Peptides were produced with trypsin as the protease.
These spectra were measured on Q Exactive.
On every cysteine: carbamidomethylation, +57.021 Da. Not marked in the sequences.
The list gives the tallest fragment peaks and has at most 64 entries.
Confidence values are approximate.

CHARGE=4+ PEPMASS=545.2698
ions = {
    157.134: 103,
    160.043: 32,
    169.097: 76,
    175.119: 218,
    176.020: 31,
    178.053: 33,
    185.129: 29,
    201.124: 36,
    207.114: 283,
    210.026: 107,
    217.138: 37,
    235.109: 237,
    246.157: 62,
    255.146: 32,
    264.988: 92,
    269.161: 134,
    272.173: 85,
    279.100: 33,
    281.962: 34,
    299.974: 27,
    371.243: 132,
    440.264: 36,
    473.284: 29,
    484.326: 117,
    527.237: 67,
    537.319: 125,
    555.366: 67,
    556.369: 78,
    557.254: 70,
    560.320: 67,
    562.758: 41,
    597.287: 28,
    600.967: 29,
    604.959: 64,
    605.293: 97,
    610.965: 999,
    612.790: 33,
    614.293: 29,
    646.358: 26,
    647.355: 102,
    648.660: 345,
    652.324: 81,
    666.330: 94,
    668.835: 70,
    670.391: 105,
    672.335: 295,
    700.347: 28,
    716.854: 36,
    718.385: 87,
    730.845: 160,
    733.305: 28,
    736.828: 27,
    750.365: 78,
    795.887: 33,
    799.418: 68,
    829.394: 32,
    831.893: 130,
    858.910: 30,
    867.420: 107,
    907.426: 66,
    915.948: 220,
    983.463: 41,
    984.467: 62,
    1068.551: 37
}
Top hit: YALPAYYIVAPAEASSNLAR with a calcium ion in place of two protons (+37.947 Da) (unlocalised) (confidence 0.90)
Precursor neutral mass: 2177.050 Da
Peak annotations:
207.114  a2
235.109  b2
915.948  y17++
175.119  y1
831.893  y15++
867.420  y16++
647.355  y6
718.385  y7
750.365  y14++
668.835  y13++
560.320  y5
527.237  y10++
907.426  y17-NH3++
246.157  y2
562.758  y11++
858.910  y16-NH3++
473.284  y4